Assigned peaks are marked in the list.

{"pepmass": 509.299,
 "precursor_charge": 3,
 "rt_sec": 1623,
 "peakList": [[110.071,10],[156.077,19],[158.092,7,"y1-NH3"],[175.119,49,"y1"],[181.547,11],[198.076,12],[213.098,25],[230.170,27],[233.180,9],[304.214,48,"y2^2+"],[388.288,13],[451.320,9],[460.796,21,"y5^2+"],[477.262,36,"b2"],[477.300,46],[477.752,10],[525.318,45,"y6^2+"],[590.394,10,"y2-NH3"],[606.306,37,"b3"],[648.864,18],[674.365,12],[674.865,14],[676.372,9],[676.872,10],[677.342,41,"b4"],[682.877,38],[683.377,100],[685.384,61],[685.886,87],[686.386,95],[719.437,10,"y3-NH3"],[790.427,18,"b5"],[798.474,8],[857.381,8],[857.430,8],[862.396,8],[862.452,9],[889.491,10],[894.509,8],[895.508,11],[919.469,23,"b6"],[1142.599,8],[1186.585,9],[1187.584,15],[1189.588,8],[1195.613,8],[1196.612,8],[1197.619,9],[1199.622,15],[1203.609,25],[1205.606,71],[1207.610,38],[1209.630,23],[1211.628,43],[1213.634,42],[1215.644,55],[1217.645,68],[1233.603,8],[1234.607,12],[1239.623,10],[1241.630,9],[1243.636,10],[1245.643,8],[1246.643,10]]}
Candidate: [TMTpro]-GDEALEK[TMTpro]R (confidence 99%)
Monoisotopic mass: 1524.8757 Da | Matched intensity: 22% | Cleavages seen: 6 of 7 | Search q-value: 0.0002 | Protein match: Phosphoserine aminotransferase (Psat1, Q99K85) | Organism: Mus musculus | Observed mass: 1524.875 Da | Order not shown by the fragments: G1-D2

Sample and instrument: Sample source (organism): Mus musculus. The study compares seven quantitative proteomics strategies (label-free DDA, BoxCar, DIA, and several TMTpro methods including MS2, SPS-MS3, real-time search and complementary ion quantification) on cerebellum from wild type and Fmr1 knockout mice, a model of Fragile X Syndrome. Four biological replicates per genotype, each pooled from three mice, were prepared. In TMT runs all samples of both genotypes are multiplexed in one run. Proteins were subjected to digestion with trypsin. Recorded with HCD fragmentation (instrument: Orbitrap Eclipse).